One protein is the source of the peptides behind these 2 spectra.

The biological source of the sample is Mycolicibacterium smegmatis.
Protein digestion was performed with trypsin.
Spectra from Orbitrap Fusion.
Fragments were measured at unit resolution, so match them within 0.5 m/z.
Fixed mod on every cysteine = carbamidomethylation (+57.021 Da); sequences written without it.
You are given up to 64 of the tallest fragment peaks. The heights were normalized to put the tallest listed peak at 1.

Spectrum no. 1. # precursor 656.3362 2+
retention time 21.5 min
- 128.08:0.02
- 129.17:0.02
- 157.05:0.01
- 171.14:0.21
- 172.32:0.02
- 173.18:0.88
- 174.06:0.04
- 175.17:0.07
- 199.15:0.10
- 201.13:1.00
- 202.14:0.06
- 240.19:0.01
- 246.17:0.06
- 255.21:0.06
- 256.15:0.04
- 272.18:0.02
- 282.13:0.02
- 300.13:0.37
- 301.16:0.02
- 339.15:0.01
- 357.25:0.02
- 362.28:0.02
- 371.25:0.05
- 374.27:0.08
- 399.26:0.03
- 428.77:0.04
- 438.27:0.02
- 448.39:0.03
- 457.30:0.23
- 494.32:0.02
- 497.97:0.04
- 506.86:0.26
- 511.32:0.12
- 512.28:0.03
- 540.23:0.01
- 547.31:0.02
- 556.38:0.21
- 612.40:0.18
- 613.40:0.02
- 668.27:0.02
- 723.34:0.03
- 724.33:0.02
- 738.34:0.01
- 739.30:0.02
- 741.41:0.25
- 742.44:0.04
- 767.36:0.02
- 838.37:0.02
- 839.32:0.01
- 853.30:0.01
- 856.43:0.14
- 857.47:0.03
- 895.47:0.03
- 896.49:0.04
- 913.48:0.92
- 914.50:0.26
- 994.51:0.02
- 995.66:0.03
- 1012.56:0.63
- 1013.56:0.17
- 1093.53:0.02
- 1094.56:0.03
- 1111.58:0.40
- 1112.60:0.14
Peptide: TVVVGDETHQAR, 99%
Peak annotations: 173.18 is a2 | 175.17 is y1 | 201.13 is b2 | 246.17 is y2 | 272.18 is a3 | 282.13 is b3-H2O | 300.13 is b3 | 357.25 is y3-NH3 | 362.28 is y6-H2O++ | 374.27 is y3 | 399.26 is b4 | 428.77 is y7++ | 438.27 is b5-H2O | 457.30 is y8++ | 506.86 is y9++ | 511.32 is y4 | 512.28 is y4 isotope | 556.38 is y10++ | 612.40 is y5 | 613.40 is y5 isotope | 723.34 is y6-H2O | 741.41 is y6 | 742.44 is y6 isotope | 838.37 is y7-H2O | 856.43 is y7 | 857.47 is y7 isotope | 895.47 is y8-H2O | 896.49 is y8-NH3 | 913.48 is y8 | 914.50 is y8 isotope | 994.51 is y9-H2O | 1012.56 is y9 | 1013.56 is y9 isotope | 1094.56 is y10-NH3 | 1111.58 is y10 | 1112.60 is y10 isotope

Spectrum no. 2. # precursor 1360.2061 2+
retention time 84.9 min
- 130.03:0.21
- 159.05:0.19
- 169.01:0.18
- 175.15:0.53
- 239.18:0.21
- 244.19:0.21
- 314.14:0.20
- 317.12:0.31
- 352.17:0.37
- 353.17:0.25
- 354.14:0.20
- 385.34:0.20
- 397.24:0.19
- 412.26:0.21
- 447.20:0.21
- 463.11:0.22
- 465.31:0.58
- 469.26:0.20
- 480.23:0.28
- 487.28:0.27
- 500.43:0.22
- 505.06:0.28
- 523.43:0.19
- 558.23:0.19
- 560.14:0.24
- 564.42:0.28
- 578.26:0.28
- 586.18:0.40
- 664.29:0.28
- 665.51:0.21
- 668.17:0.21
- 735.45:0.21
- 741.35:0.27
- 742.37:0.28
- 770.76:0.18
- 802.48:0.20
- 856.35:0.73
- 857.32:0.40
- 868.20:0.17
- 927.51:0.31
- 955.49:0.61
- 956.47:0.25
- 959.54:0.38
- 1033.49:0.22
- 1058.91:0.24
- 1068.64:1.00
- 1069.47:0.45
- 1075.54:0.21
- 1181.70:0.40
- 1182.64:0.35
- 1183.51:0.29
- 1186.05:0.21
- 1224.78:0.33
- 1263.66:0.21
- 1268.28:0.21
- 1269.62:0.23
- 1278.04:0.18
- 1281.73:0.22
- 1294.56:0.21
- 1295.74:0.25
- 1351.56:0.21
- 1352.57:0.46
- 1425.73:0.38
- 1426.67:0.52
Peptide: STSQTVHDVIIIGSGPAGYTAAIYAAR, 99%
Peak annotations: 175.15 is y1 | 317.12 is y3 | 480.23 is y4 | 487.28 is b5-H2O | 505.06 is b5 | 586.18 is b6-H2O | 664.29 is y6 | 735.45 is y7 | 741.35 is b7 | 856.35 is b8 | 857.32 is b8 isotope | 927.51 is a9 | 955.49 is b9 | 956.47 is b9 isotope | 1058.91 is y21++ | 1068.64 is b10 | 1069.47 is b10 isotope | 1181.70 is b11 | 1182.64 is b11 isotope | 1224.78 is y12 | 1263.66 is y13-H2O | 1281.73 is y13 | 1294.56 is b12 | 1425.73 is y15

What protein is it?
Thioredoxin reductase (trxB, I7FW12).

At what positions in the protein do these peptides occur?
STSQTVHDVIIIGSGPAGYTAAIYAAR (2-28), TVVVGDETHQAR (97-108).

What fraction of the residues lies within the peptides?
They cover 39 of 311 residues (13%).